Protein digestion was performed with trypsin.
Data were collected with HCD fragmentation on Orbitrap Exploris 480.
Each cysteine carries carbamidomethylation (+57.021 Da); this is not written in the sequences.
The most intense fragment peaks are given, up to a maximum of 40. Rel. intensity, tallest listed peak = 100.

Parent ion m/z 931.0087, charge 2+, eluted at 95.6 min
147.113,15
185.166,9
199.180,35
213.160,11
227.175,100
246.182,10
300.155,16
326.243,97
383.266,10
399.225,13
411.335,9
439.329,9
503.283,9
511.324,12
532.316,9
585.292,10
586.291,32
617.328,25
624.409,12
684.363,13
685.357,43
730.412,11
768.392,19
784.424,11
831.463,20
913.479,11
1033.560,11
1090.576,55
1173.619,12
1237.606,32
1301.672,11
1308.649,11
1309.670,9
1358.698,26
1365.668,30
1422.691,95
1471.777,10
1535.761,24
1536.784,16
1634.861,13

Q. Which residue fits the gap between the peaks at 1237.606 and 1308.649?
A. The peaks are 71.043 apart, matching alanine (A) with residue mass 71.037.

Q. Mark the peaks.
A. 147.11 y1, 185.17 internal IV-CO, 199.18 a2, 213.16 internal IV, 227.18 b2, 246.18 y2, 326.24 b3, 383.27 internal IVLG, 411.34 a4, 439.33 b4, 503.28 y5, 617.33 y6, 624.41 b7, 730.41 y7, 768.39 y16 2+, 831.46 y8, 1033.56 y10, 1090.58 y11, 1173.62 y12-CH4SO, 1237.61 y12, 1301.67 y14-CH4SO, 1308.65 y13, 1358.70 y15-CH4SO, 1365.67 y14, 1422.69 y15, 1471.78 y16-CH4SO, 1535.76 y16, 1634.86 y17

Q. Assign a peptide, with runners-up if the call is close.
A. IIVLGGAM[Oxidation]GTTTLNADAVK
Chance of being right: 99%

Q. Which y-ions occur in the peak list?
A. y1, y2, y5, y6, y7, y8, y10, y11, y12, y13, y14, y15, y16 and y17.

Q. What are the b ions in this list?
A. b2, b3, b4 and b7.

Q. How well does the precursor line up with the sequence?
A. The calculated m/z comes out at 931.0086, for an error of +0.1 ppm.